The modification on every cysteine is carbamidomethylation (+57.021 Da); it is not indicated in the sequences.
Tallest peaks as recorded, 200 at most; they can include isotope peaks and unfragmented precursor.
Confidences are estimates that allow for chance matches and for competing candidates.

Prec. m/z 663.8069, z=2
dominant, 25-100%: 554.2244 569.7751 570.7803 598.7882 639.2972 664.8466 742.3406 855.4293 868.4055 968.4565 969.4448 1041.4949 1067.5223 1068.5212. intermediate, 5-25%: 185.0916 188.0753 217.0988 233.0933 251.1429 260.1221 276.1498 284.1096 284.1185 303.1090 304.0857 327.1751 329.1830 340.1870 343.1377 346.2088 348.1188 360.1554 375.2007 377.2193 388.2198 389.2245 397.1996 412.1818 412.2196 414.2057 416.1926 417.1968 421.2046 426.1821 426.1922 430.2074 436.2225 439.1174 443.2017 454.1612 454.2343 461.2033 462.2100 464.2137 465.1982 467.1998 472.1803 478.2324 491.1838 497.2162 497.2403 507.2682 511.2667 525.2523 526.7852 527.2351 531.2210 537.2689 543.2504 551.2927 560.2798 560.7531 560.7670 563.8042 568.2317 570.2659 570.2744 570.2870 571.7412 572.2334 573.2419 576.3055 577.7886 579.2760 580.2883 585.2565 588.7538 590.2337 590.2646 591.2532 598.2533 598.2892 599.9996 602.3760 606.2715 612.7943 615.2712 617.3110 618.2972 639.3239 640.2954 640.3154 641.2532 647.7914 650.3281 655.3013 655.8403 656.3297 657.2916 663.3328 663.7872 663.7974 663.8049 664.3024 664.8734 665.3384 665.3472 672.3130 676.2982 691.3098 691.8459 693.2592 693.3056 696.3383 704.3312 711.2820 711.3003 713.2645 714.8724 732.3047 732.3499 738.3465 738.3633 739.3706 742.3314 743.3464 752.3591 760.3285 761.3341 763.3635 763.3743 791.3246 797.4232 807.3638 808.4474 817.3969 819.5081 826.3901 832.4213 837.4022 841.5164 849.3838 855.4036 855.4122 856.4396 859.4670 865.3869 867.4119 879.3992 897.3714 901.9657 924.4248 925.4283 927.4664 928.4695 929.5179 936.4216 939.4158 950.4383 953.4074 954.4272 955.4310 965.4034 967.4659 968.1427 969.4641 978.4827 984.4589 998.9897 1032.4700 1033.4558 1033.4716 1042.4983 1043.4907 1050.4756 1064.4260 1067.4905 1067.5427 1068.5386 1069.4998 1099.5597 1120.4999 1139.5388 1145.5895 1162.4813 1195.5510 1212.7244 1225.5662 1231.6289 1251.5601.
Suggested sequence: MGPGELYDSMVK (99%)
Chemical formula: C57H91N13O19S2; Calculated mass: 1325.5996 Da; Mass error: -0.2 ppm; Share of listed intensity explained: 16%; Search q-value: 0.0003; Protein's organism: Candidatus Lokiarchaeum; Measured neutral mass: 1325.599 Da
Peak identities:
343.1377	b4
377.2193	y3
472.1803	b5
560.7670	y10-H2O++
569.7751	y10++
570.2744	y10++ isotope
579.2760	y5
585.2565	b6
598.2892	y11++
655.3013	parent-NH3++
663.8049	parent++
664.3024	parent++ isotope
742.3406	y6
743.3464	y6 isotope
837.4022	y7-H2O
855.4293	y7
856.4396	y7 isotope
984.4589	y8
1041.4949	y9
1042.4983	y9 isotope
1162.4813	b11-H2O
1195.5510	y11

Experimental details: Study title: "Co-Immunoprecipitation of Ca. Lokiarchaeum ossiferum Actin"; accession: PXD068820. Sample origin: Candidatus Lokiarchaeum ossiferum. Sample conditions: material: formaldehyde-crosslinked cell lysate; treatment: anti-Lokiactin antibody pull-down; extract: immunoprecipitation, on-bead digest. Protease: trypsin. Analysis was carried out on timsTOF HT.